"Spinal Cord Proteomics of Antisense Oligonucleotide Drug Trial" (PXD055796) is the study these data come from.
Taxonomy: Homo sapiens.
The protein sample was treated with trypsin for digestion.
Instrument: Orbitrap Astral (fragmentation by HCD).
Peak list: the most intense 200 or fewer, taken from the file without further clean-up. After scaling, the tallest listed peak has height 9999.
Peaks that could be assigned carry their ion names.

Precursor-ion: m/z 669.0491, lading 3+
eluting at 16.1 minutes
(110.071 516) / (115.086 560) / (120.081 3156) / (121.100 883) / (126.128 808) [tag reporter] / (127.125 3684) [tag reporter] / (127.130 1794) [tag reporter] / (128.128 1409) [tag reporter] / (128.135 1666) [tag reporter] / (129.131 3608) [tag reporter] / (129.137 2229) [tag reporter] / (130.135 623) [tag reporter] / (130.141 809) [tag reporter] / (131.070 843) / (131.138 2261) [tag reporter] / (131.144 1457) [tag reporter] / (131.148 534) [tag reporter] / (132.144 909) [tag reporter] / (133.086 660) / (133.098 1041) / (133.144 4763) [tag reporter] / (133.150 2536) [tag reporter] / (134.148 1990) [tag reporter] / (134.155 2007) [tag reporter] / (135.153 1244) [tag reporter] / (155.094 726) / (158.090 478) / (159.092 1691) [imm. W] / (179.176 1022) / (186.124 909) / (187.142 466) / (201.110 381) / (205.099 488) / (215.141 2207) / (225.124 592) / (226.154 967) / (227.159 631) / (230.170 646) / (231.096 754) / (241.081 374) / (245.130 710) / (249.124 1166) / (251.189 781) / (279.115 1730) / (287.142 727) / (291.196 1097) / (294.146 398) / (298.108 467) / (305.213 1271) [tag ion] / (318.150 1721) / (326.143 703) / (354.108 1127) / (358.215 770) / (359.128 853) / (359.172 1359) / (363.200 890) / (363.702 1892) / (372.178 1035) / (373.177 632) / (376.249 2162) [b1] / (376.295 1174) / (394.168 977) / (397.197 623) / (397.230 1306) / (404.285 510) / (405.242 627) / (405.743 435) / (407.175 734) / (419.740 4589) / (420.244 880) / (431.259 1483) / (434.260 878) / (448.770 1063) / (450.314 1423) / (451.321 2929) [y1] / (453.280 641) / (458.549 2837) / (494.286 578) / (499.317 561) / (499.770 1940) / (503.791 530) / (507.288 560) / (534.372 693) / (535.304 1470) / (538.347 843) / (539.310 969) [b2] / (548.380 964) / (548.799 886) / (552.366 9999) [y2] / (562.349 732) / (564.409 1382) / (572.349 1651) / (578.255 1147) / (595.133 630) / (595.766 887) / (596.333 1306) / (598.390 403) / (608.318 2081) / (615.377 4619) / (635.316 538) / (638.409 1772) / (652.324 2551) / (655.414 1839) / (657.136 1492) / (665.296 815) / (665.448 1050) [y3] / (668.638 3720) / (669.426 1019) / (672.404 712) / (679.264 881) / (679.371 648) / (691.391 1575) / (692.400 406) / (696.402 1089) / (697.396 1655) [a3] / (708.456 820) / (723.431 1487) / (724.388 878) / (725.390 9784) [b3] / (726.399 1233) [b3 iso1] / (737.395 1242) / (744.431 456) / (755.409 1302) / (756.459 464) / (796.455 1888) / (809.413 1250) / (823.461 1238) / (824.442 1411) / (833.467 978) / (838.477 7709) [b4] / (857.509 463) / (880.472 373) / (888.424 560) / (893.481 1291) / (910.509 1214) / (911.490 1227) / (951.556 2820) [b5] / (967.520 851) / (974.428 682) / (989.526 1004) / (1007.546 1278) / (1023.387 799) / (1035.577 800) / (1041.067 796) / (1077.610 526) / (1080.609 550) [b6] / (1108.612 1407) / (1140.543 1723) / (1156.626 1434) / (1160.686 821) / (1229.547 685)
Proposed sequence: (tmtpro)-AYWLLEEMLTK(tmtpro)
Conf.: near certain
Other possibilities: none
Theoretical neutral mass: 2004.1251 Da
Share of listed intensity explained: 37%
Bonds covered: 9 of 10
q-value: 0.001
From protein: BAG family molecular chaperone regulator 4 (BAG4, O95429)
Position in protein: 408-418